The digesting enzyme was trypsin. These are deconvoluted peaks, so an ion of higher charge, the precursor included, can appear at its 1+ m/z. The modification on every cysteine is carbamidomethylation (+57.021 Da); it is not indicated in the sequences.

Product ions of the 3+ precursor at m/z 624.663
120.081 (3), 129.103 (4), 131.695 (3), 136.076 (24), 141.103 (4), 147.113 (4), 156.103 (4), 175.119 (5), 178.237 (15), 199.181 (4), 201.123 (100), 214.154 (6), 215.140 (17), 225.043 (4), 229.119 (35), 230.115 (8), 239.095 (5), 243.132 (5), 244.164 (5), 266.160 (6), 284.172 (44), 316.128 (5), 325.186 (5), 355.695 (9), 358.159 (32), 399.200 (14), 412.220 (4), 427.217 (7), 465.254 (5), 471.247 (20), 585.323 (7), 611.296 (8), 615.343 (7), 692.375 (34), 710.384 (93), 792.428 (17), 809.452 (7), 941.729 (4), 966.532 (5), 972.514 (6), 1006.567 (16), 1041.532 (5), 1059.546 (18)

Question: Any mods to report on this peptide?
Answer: Yes: deamidation on N14.

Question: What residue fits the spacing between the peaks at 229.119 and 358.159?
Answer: The match is glutamate (E): gap 129.040, residue mass 129.043.

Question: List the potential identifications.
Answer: DIEIITQSYVPTIN[+0.9840]HK (confidence 99%)

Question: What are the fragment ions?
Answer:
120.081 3 unknown
129.103 4 y1-H2O
131.695 3 unknown
136.076 24 Y immonium
141.103 4 unknown
147.113 4 y1
156.103 4 unknown
175.119 5 unknown
178.237 15 unknown
199.181 4 unknown
201.123 100 a2
214.154 6 unknown
215.140 17 int(IT)
225.043 4 unknown
229.119 35 b2
230.115 8 int(TQ)
239.095 5 unknown
243.132 5 int(IE)
244.164 5 unknown
266.160 6 y2-H2O
284.172 44 y2
316.128 5 unknown
325.186 5 unknown
355.695 9 y6++
358.159 32 b3
399.200 14 y3
412.220 4 unknown
427.217 7 int(PTIN[+0.9840])
465.254 5 unknown
471.247 20 b4
585.323 7 unknown
611.296 8 unknown
615.343 7 unknown
692.375 34 y6-H2O
710.384 93 y6
792.428 17 y7-NH3
809.452 7 y7
941.729 4 unknown
966.532 5 unknown
972.514 6 y8
1006.567 16 unknown
1041.532 5 y9-H2O
1059.546 18 y9

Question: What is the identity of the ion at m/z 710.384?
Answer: m/z 710.384 is labelled y6, which refers to the last 6 residues (PTINHK), charge 1+.

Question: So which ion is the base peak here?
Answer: You are looking at a2 at m/z 201.123, which corresponds to the first 2 residues (DI), charge 1+, minus CO.

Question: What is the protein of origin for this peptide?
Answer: Flocculation protein FLO11 (LOC113504399, A0A7E5WQ43, Trichoplusia ni), residues 884 to 899.

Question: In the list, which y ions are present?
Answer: y1, y2, y3, y6, y7, y8 and y9.